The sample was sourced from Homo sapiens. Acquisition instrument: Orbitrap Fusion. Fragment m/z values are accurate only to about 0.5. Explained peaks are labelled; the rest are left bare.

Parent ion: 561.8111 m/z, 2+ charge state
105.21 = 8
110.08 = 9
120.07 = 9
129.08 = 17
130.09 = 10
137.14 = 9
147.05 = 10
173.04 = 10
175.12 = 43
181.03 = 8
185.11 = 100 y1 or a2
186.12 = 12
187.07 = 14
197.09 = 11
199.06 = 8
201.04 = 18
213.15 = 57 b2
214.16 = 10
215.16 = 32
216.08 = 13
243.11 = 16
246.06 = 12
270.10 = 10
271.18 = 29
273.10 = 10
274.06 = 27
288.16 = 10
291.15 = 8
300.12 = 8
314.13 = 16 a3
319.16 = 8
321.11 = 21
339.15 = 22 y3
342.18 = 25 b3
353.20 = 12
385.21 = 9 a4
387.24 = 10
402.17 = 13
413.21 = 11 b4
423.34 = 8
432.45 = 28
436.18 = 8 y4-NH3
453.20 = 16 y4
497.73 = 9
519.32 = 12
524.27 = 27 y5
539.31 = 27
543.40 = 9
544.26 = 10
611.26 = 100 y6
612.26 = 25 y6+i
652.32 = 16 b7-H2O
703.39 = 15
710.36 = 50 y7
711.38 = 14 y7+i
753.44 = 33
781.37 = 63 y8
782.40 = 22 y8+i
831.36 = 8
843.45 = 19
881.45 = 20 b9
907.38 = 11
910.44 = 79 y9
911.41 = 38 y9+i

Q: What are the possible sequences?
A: VLEAVSANPGR(+10)
Match confidence: 99%